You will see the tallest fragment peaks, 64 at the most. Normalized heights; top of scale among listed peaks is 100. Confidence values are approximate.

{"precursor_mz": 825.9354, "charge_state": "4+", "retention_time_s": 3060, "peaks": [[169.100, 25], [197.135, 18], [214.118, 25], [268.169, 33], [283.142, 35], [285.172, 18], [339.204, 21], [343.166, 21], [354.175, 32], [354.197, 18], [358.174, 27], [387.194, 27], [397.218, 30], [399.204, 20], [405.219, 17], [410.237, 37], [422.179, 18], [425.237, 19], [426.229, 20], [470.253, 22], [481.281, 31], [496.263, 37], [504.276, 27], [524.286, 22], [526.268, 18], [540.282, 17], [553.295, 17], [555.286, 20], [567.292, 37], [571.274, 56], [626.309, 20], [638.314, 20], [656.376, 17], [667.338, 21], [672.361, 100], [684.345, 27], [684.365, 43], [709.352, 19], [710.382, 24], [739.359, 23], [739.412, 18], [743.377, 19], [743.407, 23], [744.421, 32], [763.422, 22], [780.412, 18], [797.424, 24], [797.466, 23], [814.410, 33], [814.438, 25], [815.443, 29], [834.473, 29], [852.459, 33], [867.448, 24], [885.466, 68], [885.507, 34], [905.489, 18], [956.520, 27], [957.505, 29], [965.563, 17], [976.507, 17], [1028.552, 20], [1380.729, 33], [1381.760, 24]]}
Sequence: NVEDLILSVGSGGGAAPVAAAAPAGGAAAAAAPAVEEK
Confidence: 90%
Formula: C142H234N40O50
Mass error: +3.9 ppm
Share of listed intensity explained: 50%
Bond coverage: 12 of 37
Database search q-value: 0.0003
Neutral mass: 3299.712 Da
Ions assigned: y4 at 504.276; y6 at 672.361; y7 at 743.407; y8 at 814.438; y9 at 885.466; y10 at 956.520; y16 at 1380.729; b2 at 214.118; b3 at 343.166; b5 at 571.274; b6 at 684.365; b7 at 797.424; y3-H2O at 387.194; y8-NH3++ at 399.204; y10-NH3++ at 470.253; y23-H2O++ at 957.505; b6-NH3 at 667.338; b7-NH3 at 780.412; b8-NH3 at 867.448; b9-H2O at 965.563; a6 at 656.376; internal-APV at 268.169; internal-PAGG at 283.142; internal-AAPV at 339.204; internal-PAGGA at 354.175; internal-PAVE at 397.218; internal-PVAAAA at 481.281

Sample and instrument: Species in the dataset: Arabidopsis thaliana and Zea mays. The digest was prepared with trypsin. Instrument | TripleTOF 5600.